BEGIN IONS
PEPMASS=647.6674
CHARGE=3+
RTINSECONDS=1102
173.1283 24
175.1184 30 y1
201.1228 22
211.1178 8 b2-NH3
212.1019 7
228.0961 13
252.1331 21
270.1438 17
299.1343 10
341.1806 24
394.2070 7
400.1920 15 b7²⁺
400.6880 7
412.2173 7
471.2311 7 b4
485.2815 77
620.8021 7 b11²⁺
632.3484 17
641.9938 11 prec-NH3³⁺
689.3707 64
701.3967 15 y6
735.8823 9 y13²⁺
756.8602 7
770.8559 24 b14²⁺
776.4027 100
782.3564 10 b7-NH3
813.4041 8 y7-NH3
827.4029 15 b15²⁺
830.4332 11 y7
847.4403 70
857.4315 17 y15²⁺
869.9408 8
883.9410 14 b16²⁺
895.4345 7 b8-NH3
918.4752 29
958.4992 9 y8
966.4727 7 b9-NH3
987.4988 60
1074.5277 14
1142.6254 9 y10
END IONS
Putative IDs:
* ARNEGRDLAQEGNEIIR - 99%
Modified residues: none
Monoisotopic mass: 1939.9824 Da
Precursor error: -1.0 ppm
Matched intensity: 28%
Cleavages seen: 9 of 16
Neutral mass: 1939.980 Da
Order not shown by the fragments: A1-R2, N3-E4, G5-D7, L8-A9, G12-E14

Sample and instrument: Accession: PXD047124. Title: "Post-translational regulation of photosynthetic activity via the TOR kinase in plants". The sample is from Nicotiana benthamiana. The sample: material: leaf; treatment: vehicle (DMSO). Enzymatic digestion was performed using trypsin. Recorded with HCD fragmentation (instrument: Q Exactive).